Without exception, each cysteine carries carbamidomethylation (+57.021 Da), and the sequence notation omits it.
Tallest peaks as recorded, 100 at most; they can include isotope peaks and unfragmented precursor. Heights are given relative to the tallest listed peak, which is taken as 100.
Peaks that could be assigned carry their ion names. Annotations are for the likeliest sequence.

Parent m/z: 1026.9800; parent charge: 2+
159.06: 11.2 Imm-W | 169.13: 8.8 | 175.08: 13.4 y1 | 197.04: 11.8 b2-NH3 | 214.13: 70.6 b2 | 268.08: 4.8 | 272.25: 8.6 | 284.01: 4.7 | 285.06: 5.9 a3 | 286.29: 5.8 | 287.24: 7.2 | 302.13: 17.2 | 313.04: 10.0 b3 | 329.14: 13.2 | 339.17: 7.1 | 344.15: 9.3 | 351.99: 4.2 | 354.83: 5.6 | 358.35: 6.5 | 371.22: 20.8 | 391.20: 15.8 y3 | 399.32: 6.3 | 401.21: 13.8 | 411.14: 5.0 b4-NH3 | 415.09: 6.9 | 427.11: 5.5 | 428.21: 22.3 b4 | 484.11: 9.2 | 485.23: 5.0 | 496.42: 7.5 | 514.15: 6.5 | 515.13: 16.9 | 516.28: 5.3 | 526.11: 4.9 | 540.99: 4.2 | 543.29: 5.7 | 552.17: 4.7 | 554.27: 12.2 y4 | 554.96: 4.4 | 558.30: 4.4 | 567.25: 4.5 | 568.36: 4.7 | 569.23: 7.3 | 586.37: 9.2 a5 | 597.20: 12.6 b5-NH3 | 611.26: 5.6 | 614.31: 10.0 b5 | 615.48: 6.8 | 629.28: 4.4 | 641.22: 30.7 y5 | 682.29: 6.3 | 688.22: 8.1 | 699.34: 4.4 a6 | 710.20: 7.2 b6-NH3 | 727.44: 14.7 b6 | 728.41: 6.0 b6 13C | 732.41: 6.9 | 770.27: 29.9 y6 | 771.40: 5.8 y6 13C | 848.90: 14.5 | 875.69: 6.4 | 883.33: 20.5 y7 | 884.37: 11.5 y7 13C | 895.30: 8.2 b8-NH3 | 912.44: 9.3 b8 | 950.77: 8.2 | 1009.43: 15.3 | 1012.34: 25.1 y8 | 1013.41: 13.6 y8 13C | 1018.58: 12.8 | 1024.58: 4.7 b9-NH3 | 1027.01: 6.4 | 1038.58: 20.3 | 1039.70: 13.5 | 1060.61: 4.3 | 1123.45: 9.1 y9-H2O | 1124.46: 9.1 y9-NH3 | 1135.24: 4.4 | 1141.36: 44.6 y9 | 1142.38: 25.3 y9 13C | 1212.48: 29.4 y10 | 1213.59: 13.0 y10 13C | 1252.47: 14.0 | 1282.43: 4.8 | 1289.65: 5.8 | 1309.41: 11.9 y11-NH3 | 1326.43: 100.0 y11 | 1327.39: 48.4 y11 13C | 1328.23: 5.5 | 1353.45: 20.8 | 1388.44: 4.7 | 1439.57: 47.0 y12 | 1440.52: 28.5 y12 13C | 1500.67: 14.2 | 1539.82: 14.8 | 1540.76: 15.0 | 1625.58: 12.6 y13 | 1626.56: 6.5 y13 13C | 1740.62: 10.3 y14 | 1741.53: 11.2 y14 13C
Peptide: VNVDWINAEEIESYTDR (99%)
Modified residues: none
Formula: C89H133N23O33
Monoisotopic mass: 2051.9436 Da
Mass error: +0.9 ppm
Protein match: CTP synthase (pyrG, D6GSP4)
Organism: Filifactor alocis
Neutral mass: 2051.945 Da
Residues whose order the peaks leave open: V1-N2, T15-D16

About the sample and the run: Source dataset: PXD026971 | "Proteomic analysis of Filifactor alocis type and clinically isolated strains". The sample analysed here came from Filifactor alocis. Experimental condition: material: cells; medium: fastidious anaerobe agar; time: 3 days; extract: tryptic digest (PreOmics iST). Enzyme: trypsin. The spectra come from Orbitrap Fusion, and fragmentation was by HCD. Fragment masses are of low resolution, good to about 0.5 m/z.